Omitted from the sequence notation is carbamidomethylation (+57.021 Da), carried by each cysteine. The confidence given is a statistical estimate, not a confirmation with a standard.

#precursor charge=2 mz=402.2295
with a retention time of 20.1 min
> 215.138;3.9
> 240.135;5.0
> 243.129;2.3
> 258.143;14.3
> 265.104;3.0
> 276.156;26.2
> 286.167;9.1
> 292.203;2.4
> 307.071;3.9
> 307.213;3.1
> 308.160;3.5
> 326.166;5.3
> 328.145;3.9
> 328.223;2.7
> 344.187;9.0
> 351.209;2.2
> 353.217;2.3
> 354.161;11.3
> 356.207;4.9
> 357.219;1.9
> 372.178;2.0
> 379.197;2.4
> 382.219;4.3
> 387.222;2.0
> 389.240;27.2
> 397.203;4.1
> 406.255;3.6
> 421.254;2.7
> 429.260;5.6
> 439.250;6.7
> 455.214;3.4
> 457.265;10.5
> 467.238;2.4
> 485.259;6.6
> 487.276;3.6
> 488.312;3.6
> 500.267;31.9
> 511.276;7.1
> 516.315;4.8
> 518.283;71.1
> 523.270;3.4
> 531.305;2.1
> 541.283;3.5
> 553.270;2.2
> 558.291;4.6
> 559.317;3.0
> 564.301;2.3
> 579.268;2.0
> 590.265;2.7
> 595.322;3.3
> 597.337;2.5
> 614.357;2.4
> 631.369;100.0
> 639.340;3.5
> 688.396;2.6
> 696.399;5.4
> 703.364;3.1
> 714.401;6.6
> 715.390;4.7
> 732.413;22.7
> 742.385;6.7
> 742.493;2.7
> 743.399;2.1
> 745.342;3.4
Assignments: 215.138 -> TL internal | 258.143 -> y2-18 | 276.156 -> y2 | 372.178 -> EIE internal | 389.240 -> y3 | 457.265 -> TLEI internal | 485.259 -> LEIE internal | 500.267 -> y4-18 | 518.283 -> y4 | 631.369 -> y5 | 639.340 -> b6-18 | 714.401 -> y6-18 | 715.390 -> y6-17 | 732.413 -> y6
Leading candidate: ATLEIEK
Assignment confidence: very high, 99%
Lower-ranked matches: nothing close
PTMs: none; Formula: C35H62N8O13; Monoisotopic mass: 802.4436 Da; Precursor error: +1.0 ppm; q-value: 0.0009; Protein: Histone H1 (BKM63_20470, A0A1J7BNQ1); Species: Flavobacterium johnsoniae; Order not fixed by the main ion series: E6-K7

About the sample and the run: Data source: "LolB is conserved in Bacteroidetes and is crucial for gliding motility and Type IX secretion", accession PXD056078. This sample is of Flavobacterium johnsoniae origin. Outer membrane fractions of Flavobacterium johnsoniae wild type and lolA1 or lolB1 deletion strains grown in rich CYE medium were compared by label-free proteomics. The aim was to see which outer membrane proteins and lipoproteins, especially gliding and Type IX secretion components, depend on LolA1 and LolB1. Digestion of the proteins employed trypsin. The mass spectrometer used for acquisition was timsTOF Pro.